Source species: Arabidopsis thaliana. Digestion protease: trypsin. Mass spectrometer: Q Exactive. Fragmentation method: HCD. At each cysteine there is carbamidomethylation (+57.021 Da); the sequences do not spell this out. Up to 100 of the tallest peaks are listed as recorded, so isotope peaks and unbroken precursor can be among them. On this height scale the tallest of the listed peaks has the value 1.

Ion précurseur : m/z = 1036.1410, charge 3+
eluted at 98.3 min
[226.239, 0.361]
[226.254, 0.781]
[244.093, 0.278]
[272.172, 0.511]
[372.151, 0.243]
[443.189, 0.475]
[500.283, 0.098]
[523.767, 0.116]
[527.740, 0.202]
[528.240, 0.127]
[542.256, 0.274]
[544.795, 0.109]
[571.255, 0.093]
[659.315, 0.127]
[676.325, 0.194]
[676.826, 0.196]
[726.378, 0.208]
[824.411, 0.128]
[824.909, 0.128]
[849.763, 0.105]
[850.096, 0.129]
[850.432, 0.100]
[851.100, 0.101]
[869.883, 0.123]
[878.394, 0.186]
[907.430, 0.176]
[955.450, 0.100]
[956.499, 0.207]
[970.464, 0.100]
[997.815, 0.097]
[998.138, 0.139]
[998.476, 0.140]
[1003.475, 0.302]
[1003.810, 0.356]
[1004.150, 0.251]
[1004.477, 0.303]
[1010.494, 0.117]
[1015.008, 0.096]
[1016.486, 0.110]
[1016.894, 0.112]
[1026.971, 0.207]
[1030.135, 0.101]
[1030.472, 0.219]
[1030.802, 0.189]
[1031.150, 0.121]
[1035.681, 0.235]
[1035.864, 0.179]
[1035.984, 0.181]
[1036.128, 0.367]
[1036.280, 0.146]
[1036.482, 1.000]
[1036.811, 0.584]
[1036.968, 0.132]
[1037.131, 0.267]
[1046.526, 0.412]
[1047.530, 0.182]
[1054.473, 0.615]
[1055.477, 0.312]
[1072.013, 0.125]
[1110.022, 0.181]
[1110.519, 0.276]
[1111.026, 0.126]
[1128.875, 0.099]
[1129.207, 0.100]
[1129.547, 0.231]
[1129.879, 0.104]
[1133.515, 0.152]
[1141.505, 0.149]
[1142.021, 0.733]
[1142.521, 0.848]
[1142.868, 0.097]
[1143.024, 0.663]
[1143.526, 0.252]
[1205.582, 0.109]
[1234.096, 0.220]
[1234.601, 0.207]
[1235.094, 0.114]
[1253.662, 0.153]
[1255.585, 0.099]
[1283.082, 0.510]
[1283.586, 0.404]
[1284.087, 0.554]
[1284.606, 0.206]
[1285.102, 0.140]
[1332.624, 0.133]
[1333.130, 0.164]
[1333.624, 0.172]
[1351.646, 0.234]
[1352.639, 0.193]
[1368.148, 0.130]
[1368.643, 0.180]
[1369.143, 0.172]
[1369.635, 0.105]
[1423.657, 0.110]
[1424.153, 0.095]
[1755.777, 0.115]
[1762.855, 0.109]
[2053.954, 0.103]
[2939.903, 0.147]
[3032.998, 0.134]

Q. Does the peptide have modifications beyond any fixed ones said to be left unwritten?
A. Yep: phosphorylation on S26.

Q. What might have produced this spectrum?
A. DQQAVGYMANHEPLNSPLSPGYGLQS[Phospho]PR (0.99)

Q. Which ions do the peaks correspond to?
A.
| m/z | ion |
|---|---|
| 244.093 | b2 |
| 272.172 | y2 |
| 372.151 | b3 |
| 443.189 | b4 |
| 527.740 | y9²⁺ |
| 528.240 | y9²⁺ isotope |
| 542.256 | b5 |
| 571.255 | y10²⁺ |
| 676.325 | y12²⁺ |
| 676.826 | y12²⁺ isotope |
| 869.883 | b16-NH3²⁺ |
| 878.394 | b16²⁺ |
| 956.499 | y9-H3PO4 |
| 1003.475 | prec-H3PO4³⁺ |
| 1003.810 | prec-H3PO4³⁺ isotope |
| 1004.150 | prec-H3PO4³⁺ 2nd isotope |
| 1004.477 | prec-H3PO4³⁺ 3rd isotope |
| 1026.971 | b19²⁺ |
| 1030.135 | prec-H2O³⁺ |
| 1030.472 | prec-NH3³⁺ |
| 1030.802 | prec-NH3³⁺ isotope |
| 1054.473 | y9 |
| 1055.477 | y9 isotope |
| 1072.013 | y19²⁺ |
| 1141.505 | y10 |
| 1205.582 | y22-H3PO4²⁺ |
| 1234.096 | y23-H3PO4²⁺ |
| 1234.601 | y23-H3PO4²⁺ isotope |
| 1235.094 | y23-H3PO4²⁺ 2nd isotope |
| 1253.662 | y12-H3PO4 |
| 1283.082 | y23²⁺ |
| 1283.586 | y23²⁺ isotope |
| 1284.087 | y23²⁺ 2nd isotope |
| 1332.624 | y24²⁺ |
| 1333.130 | y24²⁺ isotope |
| 1333.624 | y24²⁺ 2nd isotope |
| 1351.646 | y12 |
| 1352.639 | y12 isotope |
| 1368.148 | y25²⁺ |
| 1368.643 | y25²⁺ isotope |
| 1369.143 | y25²⁺ 2nd isotope |
| 1369.635 | y25²⁺ 3rd isotope |
| 1423.657 | y26-NH3²⁺ |
| 1424.153 | y26-NH3²⁺ isotope |
| 1755.777 | b16 |
| 1762.855 | y16 |

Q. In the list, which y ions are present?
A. y2, y9, y10, y12, y16, y19, y23, y24 and y25.

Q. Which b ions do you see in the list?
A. b2, b3, b4, b5, b16 and b19.

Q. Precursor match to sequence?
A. theoretical_mz=1036.1411; error=-0.1 ppm.